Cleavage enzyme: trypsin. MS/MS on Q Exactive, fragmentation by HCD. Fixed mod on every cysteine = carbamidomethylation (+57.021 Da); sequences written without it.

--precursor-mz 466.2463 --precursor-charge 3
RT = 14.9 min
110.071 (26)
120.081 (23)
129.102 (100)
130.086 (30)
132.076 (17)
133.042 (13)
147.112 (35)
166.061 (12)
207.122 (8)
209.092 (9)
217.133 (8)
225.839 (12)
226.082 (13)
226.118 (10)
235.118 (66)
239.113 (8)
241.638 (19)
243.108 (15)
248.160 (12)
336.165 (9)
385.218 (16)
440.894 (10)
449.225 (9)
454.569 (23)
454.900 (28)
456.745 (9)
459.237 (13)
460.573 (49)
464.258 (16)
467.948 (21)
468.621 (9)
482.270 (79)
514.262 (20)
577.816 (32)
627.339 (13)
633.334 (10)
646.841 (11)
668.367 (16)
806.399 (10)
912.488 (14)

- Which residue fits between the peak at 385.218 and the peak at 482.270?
  Here the gap is 97.052, a match for proline (P) with its residue mass of 97.053.

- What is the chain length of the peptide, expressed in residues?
  It contains 12 residues.

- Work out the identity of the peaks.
  147.112 = y1; 248.160 = y2; 385.218 = y3; 482.270 = y4; 241.638 = y4^2; 668.367 = y6; 912.488 = y8; 456.745 = y8^2; 577.816 = y10^2; 243.108 = b2; 129.102 = y1-H2O; 130.086 = y1-NH3; 464.258 = y4-H2O; 633.334 = y11-NH3^2; 226.082 = b2-NH3; 449.225 = b8-H2O^2; 460.573 = p-NH3^3; 207.122 = internal-PH-CO; 235.118 = internal-PH; 239.113 = internal-HT; 336.165 = internal-PHT; 110.071 = imm. H; 120.081 = imm. F

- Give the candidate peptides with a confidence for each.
  * NQNKPFSVPHTK: 99%

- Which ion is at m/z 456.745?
  m/z 456.745 represents y8^2, namely the last 8 residues (PFSVPHTK), charge 2+.